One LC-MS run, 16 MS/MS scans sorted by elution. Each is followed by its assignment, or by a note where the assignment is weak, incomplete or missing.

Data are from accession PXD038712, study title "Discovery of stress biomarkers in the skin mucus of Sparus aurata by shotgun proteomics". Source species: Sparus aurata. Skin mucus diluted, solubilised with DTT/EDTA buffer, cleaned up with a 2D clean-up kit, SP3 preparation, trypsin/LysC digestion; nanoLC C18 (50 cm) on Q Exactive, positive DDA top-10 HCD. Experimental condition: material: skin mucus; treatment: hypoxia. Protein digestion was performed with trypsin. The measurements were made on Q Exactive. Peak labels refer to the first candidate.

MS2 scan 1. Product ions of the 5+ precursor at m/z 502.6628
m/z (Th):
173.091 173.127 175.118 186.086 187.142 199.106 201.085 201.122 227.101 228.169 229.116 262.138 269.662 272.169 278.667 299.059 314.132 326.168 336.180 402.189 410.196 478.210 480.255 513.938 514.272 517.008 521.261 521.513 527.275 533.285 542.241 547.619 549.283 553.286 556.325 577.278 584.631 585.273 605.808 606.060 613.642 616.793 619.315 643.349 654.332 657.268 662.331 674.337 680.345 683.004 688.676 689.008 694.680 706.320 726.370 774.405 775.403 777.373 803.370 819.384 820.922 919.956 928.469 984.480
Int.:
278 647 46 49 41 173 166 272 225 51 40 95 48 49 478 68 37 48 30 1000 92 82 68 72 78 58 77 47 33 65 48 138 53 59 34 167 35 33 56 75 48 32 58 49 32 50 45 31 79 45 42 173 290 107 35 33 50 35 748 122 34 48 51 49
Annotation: y(1) +R = 175.12, y(2) +P = 272.17, y(4) +QR = 556.33, y(4)++ = 278.67, y(5)++ +D = 336.18, y(8)++ +PQR[Deamidated] = 527.28, y(11)+++ +TQR = 480.26, y(12)+++ +T = 513.94, y(13)++ +T = 820.92, y(13)+++ = 547.62, y(15)++ +SQ = 928.47, y(15)+++ = 619.32, y(16)+++ +E = 662.33, b(2) +AE = 201.09, b(16)++ = 919.96, b(16)+++ = 613.64, y(5)-NH3 = 654.33, y(16)-NH3++ = 984.48, a(2) = 173.09, int PES = 314.13, y(12)+++ isotope = 514.27
Assignment: AEVKPESQTTTQRPQR[Deamidated]DQRPR (prob. 85%); AEVKPESQTTTQRPQ[Deamidated]RDQRPR (prob. 10%)

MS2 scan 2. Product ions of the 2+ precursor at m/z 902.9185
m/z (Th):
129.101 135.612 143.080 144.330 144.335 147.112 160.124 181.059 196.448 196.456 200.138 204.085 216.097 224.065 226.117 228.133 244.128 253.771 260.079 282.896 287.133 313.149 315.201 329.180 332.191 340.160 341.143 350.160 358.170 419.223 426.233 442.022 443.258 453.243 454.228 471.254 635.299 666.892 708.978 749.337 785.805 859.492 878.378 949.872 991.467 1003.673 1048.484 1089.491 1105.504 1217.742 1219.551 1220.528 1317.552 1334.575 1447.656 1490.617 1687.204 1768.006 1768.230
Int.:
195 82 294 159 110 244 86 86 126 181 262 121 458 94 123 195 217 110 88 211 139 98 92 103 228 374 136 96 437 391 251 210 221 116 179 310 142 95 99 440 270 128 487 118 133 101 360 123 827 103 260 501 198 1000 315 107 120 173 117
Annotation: y(1) +K = 147.11, y(4) +GGA = 332.19, y(5) +S = 419.22, y(7) +SE = 635.30, y(8) +N = 749.34, y(9) +E = 878.38, y(10) +L = 991.47, y(11) +G = 1048.48, y(12) +G = 1105.50, y(13) +N[Deamidated] = 1220.53, y(14) +N = 1334.58, y(15) +I = 1447.66, b(2) +AA = 143.08, b(3) +T = 244.13, b(4) +N = 358.17, b(5) +I = 471.25, y(1)-H2O = 129.10, y(2)-H2O = 200.14, y(14)-NH3 = 1317.55, b(3)-H2O = 226.12, b(4)-H2O = 340.16, b(4)-NH3 = 341.14, b(5)-H2O = 453.24, b(5)-NH3 = 454.23, a(5) = 443.26, int TN = 216.10, int NI = 228.13, int ATN = 287.13, int TNI = 329.18
Assignment: AATNINN[Deamidated]GGLENSESGGAK (prob. 90%); AATNIN[Deamidated]NGGLENSESGGAK (prob. 10%)

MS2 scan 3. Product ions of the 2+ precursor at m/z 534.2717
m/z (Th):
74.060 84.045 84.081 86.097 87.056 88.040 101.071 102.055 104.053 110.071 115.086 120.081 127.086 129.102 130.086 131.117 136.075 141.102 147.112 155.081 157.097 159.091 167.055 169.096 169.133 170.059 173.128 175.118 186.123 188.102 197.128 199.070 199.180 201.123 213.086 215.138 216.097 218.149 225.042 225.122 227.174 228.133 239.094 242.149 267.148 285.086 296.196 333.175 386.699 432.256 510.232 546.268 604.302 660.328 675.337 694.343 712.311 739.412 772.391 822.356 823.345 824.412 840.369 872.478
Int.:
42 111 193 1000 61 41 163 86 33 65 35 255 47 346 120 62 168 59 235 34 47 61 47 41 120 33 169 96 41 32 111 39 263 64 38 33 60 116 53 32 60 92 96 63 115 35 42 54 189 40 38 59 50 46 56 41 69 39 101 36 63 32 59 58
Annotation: y(1) +K = 147.11, y(2) +A = 218.15, y(3) +D = 333.18, y(6) +SYE = 712.31, y(7) +Q = 840.37, b(2) +LL = 227.17, y(1)-H2O = 129.10, y(1)-NH3 = 130.09, y(2)-NH3 = 201.12, y(7)-H2O = 822.36, y(7)-NH3 = 823.35, a(2) = 199.18, immonium E-H2O = 84.05, immonium K-NH3 = 84.08, immonium L/I = 86.10, immonium D = 88.04, immonium Q = 101.07, immonium E = 102.06, immonium Y = 136.08
Assignment: LLQSYEDAK via the M+1 peak (prob. 85%); FFPAGDERK via the M+1 peak (prob. 5%)

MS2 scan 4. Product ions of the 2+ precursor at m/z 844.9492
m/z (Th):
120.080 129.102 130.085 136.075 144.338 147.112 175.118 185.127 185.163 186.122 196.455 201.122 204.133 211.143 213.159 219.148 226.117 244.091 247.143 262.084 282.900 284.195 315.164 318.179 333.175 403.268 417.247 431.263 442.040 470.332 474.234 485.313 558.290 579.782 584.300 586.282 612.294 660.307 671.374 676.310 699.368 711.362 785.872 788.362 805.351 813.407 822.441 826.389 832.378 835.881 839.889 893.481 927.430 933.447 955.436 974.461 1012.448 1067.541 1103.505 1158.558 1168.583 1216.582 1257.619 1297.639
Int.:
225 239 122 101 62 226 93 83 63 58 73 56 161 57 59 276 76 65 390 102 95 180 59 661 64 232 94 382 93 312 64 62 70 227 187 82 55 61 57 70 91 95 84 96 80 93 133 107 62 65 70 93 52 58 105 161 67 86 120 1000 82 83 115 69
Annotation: y(1) +K = 147.11, y(2) +G = 204.13, y(3) +E = 333.18, y(6) +EVD = 676.31, y(7) +E = 805.35, y(8) +K = 933.45, y(10) +PQ = 1158.56, y(10)++ = 579.78, y(11) +V = 1257.62, b(2) +FV = 247.14, b(3) +A = 318.18, b(4) +L = 431.26, y(1)-H2O = 129.10, y(1)-NH3 = 130.09, y(2)-H2O = 186.12, y(3)-H2O = 315.16, a(2) = 219.15, a(4) = 403.27, int AL = 185.13, int LV-CO = 185.16, int LV = 213.16, int PQ = 226.12, int VAL = 284.20, int PQKEE = 612.29, int PQKEEV = 711.36, immonium F = 120.08
Assignment: FVALVPQKEEVDEGK via the M+1 peak (prob. 99%)

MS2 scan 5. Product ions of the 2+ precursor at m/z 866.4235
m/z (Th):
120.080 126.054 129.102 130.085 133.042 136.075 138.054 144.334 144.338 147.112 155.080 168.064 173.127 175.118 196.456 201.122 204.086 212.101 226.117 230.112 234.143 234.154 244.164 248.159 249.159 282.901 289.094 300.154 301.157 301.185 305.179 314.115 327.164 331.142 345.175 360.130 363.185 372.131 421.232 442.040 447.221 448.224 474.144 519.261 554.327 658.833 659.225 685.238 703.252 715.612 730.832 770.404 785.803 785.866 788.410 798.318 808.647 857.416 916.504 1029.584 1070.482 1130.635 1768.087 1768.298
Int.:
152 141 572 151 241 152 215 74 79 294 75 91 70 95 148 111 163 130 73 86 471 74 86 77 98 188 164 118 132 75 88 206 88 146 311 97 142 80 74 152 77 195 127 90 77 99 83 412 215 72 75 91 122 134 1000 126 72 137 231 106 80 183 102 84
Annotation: y(1) +K = 147.11, y(2) +S = 234.14, y(3) +E = 363.19, y(8) = 788.41, y(9) +K = 916.50, y(10) +L = 1029.58, y(11) +T = 1130.64, b(3) +C[Pyro-carbamidomethyl]VA = 314.12, b(4) +C[Carbamidomethyl] = 474.14, b(6) +QT = 703.25, y(1)-H2O = 129.10, y(1)-NH3 = 130.09, y(3)-H2O = 345.18, y(8)-H2O = 770.40, b(6)-H2O = 685.24, b(7)-H2O = 798.32, precursor-H2O++ = 857.42, int PG = 155.08, int TV-CO = 173.13, int TV = 201.12, int QT-H2O = 212.10, int PGA = 226.12, int QT = 230.11, int C[Carbamidomethyl]Q = 289.09, int PGAT = 327.16, int VAC[Carbamidomethyl] = 331.14, int AC[Carbamidomethyl]Q = 360.13, immonium C(cam) = 133.04
Assignment: C[Pyro-carbamidomethyl]VAC[Carbamidomethyl]QTLKPGATVESK (prob. 70%)

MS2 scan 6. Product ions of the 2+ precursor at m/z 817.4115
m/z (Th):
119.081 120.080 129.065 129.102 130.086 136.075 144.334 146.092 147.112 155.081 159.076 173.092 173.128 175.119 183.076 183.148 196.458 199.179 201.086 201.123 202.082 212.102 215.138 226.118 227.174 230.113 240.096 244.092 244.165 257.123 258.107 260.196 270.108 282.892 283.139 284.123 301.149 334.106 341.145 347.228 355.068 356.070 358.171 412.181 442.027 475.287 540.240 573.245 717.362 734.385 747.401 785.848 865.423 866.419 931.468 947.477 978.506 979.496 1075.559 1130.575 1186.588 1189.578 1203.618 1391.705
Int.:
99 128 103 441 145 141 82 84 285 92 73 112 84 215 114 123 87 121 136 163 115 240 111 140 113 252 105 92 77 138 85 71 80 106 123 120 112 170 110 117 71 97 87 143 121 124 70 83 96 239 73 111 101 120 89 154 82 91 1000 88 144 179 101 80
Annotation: y(1) +K = 147.11, y(2) +I = 260.20, y(3) +S = 347.23, y(4) +Q = 475.29, y(6) +C[Carbamidomethyl]V = 734.39, y(7) +M = 865.42, y(8) +L = 978.51, y(9) +P = 1075.56, y(10) +Q = 1203.62, b(2) +EA = 201.09, y(1)-H2O = 129.10, y(1)-NH3 = 130.09, y(6)-NH3 = 717.36, y(10)-NH3 = 1186.59, b(2)-H2O = 183.08, b(3)-H2O = 284.12, b(4)-H2O = 412.18, b(5)-H2O = 540.24, a(2) = 173.09, int ATQ-H2O = 283.14, int ATQ = 301.15, int TQQ = 358.17, y(7) isotope = 866.42
Assignment: EATQQPLMC[Carbamidomethyl]VQSIK via the M+1 peak (prob. 99%)

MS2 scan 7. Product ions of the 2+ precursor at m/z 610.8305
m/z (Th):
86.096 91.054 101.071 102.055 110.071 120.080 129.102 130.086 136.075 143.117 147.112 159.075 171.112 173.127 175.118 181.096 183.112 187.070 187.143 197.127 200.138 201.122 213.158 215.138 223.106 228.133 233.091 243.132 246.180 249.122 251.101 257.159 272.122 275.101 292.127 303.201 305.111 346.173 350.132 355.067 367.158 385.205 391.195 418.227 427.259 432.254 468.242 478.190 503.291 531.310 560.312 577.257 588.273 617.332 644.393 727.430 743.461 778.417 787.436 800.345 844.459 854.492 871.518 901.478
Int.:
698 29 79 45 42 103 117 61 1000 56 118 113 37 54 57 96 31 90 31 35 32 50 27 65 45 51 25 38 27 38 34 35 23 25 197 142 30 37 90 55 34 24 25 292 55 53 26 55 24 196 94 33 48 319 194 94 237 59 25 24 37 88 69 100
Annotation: y(1) +K = 147.11, y(2) +V = 246.18, y(3) +G = 303.20, y(4) +N[Deamidated] = 418.23, y(5) +L = 531.31, y(6) +I = 644.39, y(7) +V = 743.46, y(8) +Q = 871.52, b(2) +DA = 187.07, b(3) +Y = 350.13, b(4) +Q = 478.19, b(5) +V = 577.26, y(1)-H2O = 129.10, y(1)-NH3 = 130.09, y(8)-NH3 = 854.49, a(2) = 159.08, int QV-CO = 200.14, int VI = 213.16, int QV = 228.13, int N[Deamidated]GV = 272.12, int YQ = 292.13, int LN[Deamidated]GV = 385.21, int YQV = 391.20, immonium L/I = 86.10, immonium Q = 101.07, immonium Y = 136.08
Assignment: DAYQVILN[Deamidated]GVK (prob. 99%)

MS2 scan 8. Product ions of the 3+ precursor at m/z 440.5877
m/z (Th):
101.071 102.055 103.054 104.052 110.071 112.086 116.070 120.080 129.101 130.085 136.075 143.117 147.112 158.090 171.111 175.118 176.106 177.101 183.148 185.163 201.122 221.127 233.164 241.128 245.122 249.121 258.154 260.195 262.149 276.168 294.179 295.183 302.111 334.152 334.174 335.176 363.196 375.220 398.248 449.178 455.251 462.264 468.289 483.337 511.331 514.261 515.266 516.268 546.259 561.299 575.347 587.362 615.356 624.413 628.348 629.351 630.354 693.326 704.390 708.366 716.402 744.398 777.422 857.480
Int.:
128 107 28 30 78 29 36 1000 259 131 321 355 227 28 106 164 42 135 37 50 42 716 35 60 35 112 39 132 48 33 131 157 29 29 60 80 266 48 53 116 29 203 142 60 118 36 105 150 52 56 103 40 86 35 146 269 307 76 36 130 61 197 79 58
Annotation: y(1) +R = 175.12, y(2) +S = 262.15, y(3) +T = 363.20, y(4) +V = 462.26, y(5) +L = 575.35, y(6) +E = 704.39, b(2) +TR = 258.15, b(4) +PL = 468.29, b(5) +F = 615.36, b(6) +E = 744.40, b(7) +L = 857.48, y(1)-NH3 = 158.09, y(2)-NH3 = 245.12, b(2)-NH3 = 241.13, a(5) = 587.36, a(6) = 716.40, immonium E = 102.06, immonium R-NH3 = 112.09, immonium F = 120.08
Assignment: TRPLFELVTSR via the M+1 peak (prob. 99%)

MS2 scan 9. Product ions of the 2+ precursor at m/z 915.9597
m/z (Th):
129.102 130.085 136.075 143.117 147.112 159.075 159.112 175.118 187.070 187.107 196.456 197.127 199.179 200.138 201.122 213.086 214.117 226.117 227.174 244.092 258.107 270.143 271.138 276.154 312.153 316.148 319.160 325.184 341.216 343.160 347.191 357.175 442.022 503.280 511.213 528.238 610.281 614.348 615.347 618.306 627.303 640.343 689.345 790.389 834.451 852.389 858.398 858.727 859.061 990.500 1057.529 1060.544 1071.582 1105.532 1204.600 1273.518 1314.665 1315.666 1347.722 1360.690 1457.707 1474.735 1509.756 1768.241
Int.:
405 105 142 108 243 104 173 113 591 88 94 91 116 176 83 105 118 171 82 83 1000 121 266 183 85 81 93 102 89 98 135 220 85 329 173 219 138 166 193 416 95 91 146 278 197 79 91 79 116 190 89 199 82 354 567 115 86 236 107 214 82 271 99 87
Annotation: y(2) +KE = 276.15, y(3) +A = 347.19, y(5) +GV = 503.28, y(6) +N[Deamidated] = 618.31, y(7) +A = 689.35, y(8) +T = 790.39, y(10) +SI = 990.50, y(11) +D = 1105.53, y(12) +V = 1204.60, y(14) +GV = 1360.69, y(15) +N = 1474.74, b(2) +DA = 187.07, b(3) +A = 258.11, b(4) +V = 357.18, b(6) +NG = 528.24, b(7) +V = 627.30, y(15)-NH3 = 1457.71, b(6)-NH3 = 511.21, b(7)-NH3 = 610.28, a(2) = 159.08, int AK = 200.14, int SI = 201.12, int VN = 214.12, int AN[Deamidated]G = 244.09, int VNG = 271.14, int DSI = 316.15, int AN[Deamidated]GV = 343.16
Assignment: DAAVNGVVDSITAN[Deamidated]GVAKE (prob. 99%)

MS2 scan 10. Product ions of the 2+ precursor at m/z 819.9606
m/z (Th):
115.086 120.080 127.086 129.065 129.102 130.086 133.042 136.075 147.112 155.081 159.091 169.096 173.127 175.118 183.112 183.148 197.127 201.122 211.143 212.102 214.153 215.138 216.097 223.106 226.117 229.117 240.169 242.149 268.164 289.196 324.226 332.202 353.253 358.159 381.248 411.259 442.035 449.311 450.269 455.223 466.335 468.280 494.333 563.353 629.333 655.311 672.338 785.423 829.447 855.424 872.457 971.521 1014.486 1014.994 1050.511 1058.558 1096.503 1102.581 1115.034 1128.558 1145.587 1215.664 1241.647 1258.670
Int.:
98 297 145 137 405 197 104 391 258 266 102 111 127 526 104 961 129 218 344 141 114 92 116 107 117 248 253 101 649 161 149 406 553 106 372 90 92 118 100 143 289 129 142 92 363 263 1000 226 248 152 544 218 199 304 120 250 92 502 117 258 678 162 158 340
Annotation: y(1) +R = 175.12, y(2) +R[Deamidated] = 332.20, y(5) +PQD = 672.34, y(6) +I = 785.42, y(7) +S = 872.46, y(8) +V = 971.52, y(9) +S = 1058.56, y(10) +S = 1145.59, y(11) +L = 1258.67, b(3) +LGP = 268.16, b(4) +I = 381.25, b(5) +L = 494.33, y(5)-NH3 = 655.31, y(7)-NH3 = 855.42, y(10)-NH3 = 1128.56, y(11)-NH3 = 1241.65, b(6)-H2O = 563.35, a(3) = 240.17, a(4) = 353.25, a(5) = 466.34, int GP-CO = 127.09, int GP = 155.08, int LS-CO = 173.13, int LS-H2O = 183.11, int PI-CO = 183.15, int LS = 201.12, int PI = 211.14, int PQ = 226.12, int PIL = 324.23, int PILS = 411.26
Assignment: LGPILSSVSIPQDR[Deamidated]R (prob. 90%)

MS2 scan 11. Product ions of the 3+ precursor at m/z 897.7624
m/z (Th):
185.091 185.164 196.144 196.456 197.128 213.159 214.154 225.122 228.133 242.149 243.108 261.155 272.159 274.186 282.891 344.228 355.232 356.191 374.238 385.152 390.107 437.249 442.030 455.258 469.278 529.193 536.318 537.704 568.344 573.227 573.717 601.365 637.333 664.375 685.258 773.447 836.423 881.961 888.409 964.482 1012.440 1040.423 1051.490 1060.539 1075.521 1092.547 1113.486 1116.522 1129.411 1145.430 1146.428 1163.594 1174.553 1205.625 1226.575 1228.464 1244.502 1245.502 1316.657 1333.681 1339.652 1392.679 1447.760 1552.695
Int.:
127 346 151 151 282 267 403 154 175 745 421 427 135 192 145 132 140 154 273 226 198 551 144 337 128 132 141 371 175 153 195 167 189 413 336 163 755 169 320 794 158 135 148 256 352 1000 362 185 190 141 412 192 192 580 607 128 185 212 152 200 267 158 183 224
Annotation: y(2) +VR = 274.19, y(3) +Y = 437.25, y(4) +V = 536.32, y(5) +Q = 664.38, y(7) +GD = 836.42, y(8) +Q = 964.48, y(9) +Q = 1092.55, y(10) +L = 1205.63, y(11) +Q = 1333.68, b(13) = 1146.43, b(14) +V = 1245.50, y(9)-NH3 = 1075.52, y(11)-NH3 = 1316.66, b(6)-NH3 = 529.19, b(13)-NH3 = 1129.41, b(14)-NH3 = 1228.46, int AAV = 242.15, int GNA = 243.11, int LQL = 355.23, int NAAV = 356.19
Assignment: TGSDNADN[Deamidated]GGNAAVLQLQQGDQVYVR (prob. 50%); TGSDNADNGGNAAVLQLQQGDQVYVR via the M+1 peak (prob. 15%); TGSDN[Deamidated]ADNGGNAAVLQLQQGDQVYVR (prob. 10%); TGSDNADNGGN[Deamidated]AAVLQLQQGDQVYVR (prob. 10%)

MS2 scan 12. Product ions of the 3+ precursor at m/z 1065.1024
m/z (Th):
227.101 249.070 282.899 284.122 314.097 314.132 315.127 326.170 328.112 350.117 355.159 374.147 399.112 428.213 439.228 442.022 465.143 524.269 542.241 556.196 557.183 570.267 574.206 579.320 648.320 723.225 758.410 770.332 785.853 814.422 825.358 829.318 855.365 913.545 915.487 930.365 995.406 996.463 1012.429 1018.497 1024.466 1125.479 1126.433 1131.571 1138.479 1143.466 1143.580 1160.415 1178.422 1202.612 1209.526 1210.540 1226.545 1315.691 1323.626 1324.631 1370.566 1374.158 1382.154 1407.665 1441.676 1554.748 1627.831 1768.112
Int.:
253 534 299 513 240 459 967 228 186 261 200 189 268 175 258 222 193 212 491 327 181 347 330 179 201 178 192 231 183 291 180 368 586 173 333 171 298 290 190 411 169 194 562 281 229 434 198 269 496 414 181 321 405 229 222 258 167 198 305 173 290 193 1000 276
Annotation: y(2) +DD = 249.07, y(3) +T = 350.12, y(4) +D = 465.14, y(6) +EE = 723.23, y(11) = 1178.42, b(6) = 574.21, b(8) +PV = 770.33, b(10) +QN = 1012.43, b(11) +M = 1143.47, y(11)-H2O = 1160.42, b(4)-NH3 = 399.11, b(6)-H2O = 556.20, b(6)-NH3 = 557.18, b(10)-NH3 = 995.41, b(11)-NH3 = 1126.43, int DPA = 284.12, int PES = 314.13, int PADA = 355.16, int QNM = 374.15, int PVQN = 439.23, int PVQNM = 570.27
Assignment: QGDDASPVQNMPESP[Oxidation]IDTDPADATEEDTDD via the M+2 peak (prob. 45%); QGDDASPVQNMP[Oxidation]ESPIDTDPADATEEDTDD via the M+2 peak (prob. 45%)

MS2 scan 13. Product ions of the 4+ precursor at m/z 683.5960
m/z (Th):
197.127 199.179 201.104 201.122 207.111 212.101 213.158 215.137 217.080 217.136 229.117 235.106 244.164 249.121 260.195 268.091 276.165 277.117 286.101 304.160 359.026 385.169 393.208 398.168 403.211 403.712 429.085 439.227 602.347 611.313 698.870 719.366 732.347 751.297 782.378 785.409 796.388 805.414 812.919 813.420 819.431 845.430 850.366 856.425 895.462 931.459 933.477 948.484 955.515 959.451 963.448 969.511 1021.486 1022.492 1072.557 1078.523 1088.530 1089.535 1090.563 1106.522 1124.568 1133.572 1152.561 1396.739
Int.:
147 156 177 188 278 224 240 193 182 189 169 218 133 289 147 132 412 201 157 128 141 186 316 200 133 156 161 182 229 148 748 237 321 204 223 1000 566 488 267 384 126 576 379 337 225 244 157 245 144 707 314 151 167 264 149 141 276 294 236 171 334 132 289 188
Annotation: y(5) = 602.35, y(7) +DQ = 845.43, y(9) +NI = 1072.56, y(12) +PNL = 1396.74, y(12)++ = 698.87, y(14)++ +PM = 812.92, b(5) = 611.31, b(8) +AGG = 796.39, b(9) +Y = 959.45, b(10) +F = 1106.52, a(9) = 931.46, a(10) = 1078.52, int PNLN = 439.23, y(14)++ isotope = 813.42
Assignment: RPLEDAGGYFPMPNLNIDQPETKK via the M+1 peak (prob. 90%)

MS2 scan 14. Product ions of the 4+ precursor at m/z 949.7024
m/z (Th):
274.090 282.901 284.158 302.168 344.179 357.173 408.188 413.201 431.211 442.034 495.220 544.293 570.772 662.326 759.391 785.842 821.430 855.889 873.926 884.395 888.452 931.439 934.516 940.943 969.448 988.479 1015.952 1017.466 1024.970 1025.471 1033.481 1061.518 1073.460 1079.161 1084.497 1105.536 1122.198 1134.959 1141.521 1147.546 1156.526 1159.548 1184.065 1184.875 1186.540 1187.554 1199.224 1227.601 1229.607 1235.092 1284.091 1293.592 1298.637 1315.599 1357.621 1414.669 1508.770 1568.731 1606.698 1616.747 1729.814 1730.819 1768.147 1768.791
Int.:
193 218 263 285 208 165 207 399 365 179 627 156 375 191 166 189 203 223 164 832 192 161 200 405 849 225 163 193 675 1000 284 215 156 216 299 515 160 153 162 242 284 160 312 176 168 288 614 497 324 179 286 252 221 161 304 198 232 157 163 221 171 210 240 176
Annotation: y(3) +C[Carbamidomethyl]TK = 408.19, y(4) +S = 495.22, y(9) = 1025.47, y(10) +M = 1156.53, y(11) +H = 1293.59, y(16)++ = 855.89, y(17)++ +G = 884.40, y(18)++ +L = 940.94, y(20)++ +QG = 1033.48, y(29)+++ = 988.48, y(30)+++ +S = 1017.47, y(33)+++ +GGS = 1084.50, y(34)+++ +L = 1122.20, b(3) +SIT = 302.17, b(4) +E = 431.21, b(5) +L = 544.29, b(10) = 969.45, b(12) +LF = 1229.61, b(17) = 1616.75, b(18) +I = 1729.81, y(20)-NH3++ = 1024.97, b(3)-H2O = 284.16, b(4)-H2O = 413.20, int ITE = 344.18, int ELGG = 357.17, b(18) isotope = 1730.82
Assignment: SITELGGSSHLFGTDGGIQGLGGSATTHMSTQTISC[Carbamidomethyl]TK via the M+1 peak (prob. 70%); SITELGGSSHLFGTDGGIQ[Deamidated]GLGGSATTHMSTQTISC[Carbamidomethyl]TK (prob. 15%)

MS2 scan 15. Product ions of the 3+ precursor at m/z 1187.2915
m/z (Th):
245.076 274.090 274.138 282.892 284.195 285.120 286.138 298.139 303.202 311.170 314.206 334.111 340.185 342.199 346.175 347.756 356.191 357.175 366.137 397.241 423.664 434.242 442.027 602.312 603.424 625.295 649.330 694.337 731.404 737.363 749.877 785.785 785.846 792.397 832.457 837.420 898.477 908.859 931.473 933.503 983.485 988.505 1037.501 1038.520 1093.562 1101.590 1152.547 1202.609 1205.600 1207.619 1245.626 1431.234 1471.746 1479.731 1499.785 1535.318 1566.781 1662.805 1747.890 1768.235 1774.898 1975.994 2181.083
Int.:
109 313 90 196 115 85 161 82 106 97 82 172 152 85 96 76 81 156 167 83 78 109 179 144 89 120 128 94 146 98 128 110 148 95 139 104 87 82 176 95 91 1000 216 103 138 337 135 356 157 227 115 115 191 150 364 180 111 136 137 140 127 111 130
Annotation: y(3) +VGK = 303.20, y(4) +M = 434.24, y(6) +SQ = 649.33, y(9) +PIE = 988.51, y(10) +L = 1101.59, y(13) +NQQ = 1471.75, b(4) = 357.18, b(12) = 1207.62, b(14)++ +QY = 749.88, b(16) +YL = 1774.90, b(17)++ +S = 931.47, y(26)-H2O++ = 1479.73, int GIL = 284.20, int LSL = 314.21, int PIE = 340.19, int LNQ = 356.19
Assignment: GEGILITSHGELQYYLSLLNQQLPIESQMVGK via the M+1 peak (prob. 90%)

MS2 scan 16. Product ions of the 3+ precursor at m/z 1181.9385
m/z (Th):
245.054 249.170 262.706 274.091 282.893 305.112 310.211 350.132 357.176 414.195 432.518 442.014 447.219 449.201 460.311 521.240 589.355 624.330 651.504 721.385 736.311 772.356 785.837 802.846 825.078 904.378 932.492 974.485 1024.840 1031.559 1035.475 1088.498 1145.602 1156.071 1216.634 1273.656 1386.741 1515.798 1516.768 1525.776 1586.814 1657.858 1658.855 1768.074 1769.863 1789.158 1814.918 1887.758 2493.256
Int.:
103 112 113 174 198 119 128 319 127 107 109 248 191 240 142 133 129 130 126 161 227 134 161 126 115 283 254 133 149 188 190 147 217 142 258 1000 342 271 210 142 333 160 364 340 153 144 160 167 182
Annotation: y(4) = 460.31, y(5) +E = 589.36, y(8) +DEV = 932.49, y(9) +V = 1031.56, y(10) +N = 1145.60, y(11) +A = 1216.63, y(12) +G = 1273.66, y(13) +L = 1386.74, y(14) +E = 1515.80, y(15) +A = 1586.81, y(16) +A = 1657.86, b(3) +DAY = 350.13, b(4) +V = 449.20, b(7) +AES = 736.31, b(9) +WL = 1035.48, b(8)-H2O = 904.38, b(10)-H2O = 1088.50, int PLV = 310.21, y(16) isotope = 1658.86
Assignment: DAYVAESWLAGQEPLVRAAELGANVDEVESLIK via the M+1 peak (prob. 85%)